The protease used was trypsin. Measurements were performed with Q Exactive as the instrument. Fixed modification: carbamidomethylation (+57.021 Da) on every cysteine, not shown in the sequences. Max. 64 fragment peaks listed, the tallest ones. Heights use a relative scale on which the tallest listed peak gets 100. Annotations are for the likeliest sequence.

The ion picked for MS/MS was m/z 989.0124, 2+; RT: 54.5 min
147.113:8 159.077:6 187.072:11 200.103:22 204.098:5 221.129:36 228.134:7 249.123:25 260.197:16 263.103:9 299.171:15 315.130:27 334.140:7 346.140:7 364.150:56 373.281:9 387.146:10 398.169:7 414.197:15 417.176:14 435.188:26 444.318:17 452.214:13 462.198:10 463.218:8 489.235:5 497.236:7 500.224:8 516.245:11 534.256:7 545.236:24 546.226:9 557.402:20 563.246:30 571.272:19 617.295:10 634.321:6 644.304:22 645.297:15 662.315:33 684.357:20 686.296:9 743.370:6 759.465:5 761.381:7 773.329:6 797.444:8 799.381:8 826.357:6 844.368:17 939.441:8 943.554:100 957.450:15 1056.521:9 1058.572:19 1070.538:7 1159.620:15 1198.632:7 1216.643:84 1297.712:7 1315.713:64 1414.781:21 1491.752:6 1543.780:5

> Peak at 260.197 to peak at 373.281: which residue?
The gap is 113.084, which matches leucine or isoleucine (L/I), residue mass 113.084.

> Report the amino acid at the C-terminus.
Lysine, written K.

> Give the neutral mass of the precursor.
Using (m/z − 1.00728) × 2, the mass is 1976.010 Da.

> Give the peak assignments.
147.11 [y1 +K], 260.20 [y2 +I], 373.28 [y3 +I], 444.32 [y4 +A], 557.40 [y5 +L], 759.47 [y7 +SD], 943.55 [y9 +PS], 1058.57 [y10 +D], 1159.62 [y11 +T], 1216.64 [y12 +G], 1315.71 [y13 +V], 1414.78 [y14 +V], 249.12 [b2 +TF], 364.15 [b3 +D], 435.19 [b4 +A], 563.25 [b5 +Q], 662.32 [b6 +V], 761.38 [b7 +V], 1198.63 [y12-H2O], 346.14 [b3-H2O], 417.18 [b4-H2O], 545.24 [b5-H2O], 644.30 [b6-H2O], 743.37 [b7-H2O], 221.13 [a2], 634.32 [a6], 159.08 [internal-GT], 187.07 [internal-DA], 200.10 [internal-AQ], 228.13 [internal-QV], 263.10 [internal-FD], 299.17 [internal-AQV], 315.13 [internal-DAQ], 334.14 [internal-FDA], 414.20 [internal-DAQV], 462.20 [internal-FDAQ], 571.27 [internal-PSSDLA]

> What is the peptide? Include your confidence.
* TFDAQVVGTDPSSDLAIIK - 0.99

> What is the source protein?
Serine protease, heat shock protein (FRAAL0094, Q0RUG4), residues 116 to 134.

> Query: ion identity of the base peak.
Peak m/z 943.554 -> y9: the last 9 residues (PSSDLAIIK), charge 1+.

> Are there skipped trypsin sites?
None.